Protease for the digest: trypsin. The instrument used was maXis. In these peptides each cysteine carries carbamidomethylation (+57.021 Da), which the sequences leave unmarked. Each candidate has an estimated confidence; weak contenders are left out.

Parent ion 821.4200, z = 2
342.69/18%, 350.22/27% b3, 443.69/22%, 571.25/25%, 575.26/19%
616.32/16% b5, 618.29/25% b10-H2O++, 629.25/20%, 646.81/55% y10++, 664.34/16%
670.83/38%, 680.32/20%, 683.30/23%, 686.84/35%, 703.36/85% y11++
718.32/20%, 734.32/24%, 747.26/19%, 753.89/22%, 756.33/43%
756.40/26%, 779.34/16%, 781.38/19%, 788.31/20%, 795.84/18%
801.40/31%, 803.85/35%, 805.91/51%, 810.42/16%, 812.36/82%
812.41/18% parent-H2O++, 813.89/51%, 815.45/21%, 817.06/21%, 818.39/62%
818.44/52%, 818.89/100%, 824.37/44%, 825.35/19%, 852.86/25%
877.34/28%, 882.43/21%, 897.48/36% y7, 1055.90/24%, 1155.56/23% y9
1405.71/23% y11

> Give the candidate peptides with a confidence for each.
HVLHEEHELELTR, 0.99

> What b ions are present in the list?
b3 and b5.

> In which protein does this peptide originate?
Probable nucleoredoxin 1 (At1g60420, O80763), residues 500 to 512; it is shared, with other genes numbering 3.

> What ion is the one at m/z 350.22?
The ion b3 accounts for m/z 350.22: the first 3 residues (HVL), charge 1+.